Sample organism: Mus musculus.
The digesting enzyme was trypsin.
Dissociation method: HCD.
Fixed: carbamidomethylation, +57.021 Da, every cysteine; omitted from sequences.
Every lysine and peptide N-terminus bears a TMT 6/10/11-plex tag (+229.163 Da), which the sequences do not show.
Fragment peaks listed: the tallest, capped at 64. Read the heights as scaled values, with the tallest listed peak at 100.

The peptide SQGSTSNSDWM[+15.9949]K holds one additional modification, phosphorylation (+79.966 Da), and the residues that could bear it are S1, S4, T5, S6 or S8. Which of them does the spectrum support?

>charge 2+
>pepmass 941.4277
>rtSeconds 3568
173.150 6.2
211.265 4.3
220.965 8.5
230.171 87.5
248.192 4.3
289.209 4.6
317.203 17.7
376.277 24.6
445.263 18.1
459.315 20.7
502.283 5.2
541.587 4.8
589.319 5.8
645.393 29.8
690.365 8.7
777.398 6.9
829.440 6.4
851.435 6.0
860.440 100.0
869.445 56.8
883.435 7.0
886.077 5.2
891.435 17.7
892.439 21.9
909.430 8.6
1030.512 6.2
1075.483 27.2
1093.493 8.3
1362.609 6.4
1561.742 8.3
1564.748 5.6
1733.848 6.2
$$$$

SQGSTSNS[+79.9663]DWM[+15.9949]K, modified at S8. Evidence: b6 at 777.398 and b7 at 891.435. Fits S8. Does not fit S6. For b5 at 690.365, b6 at 777.398 and b7 at 891.435, S8 gives a match and placement on T5 gives none. When tested against b5 at 690.365, b6 at 777.398 and b7 at 891.435, the placement at S8 holds and the placement at S4 does not.

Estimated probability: 0.98
Peak identities: cleaved tag = 230.171; y3-CH4SO = 645.393; b9-H3PO4 = 1075.483; y1 = 376.277; precursor-H3PO4^2 = 892.439; y2-CH4SO = 459.315; b2 = 445.263; b1 = 317.203; b7 = 891.435; b5 = 690.365; precursor-CH4SO^2 = 909.430; b6 = 777.398; b4 = 589.319; b3 = 502.283; a1 = 289.209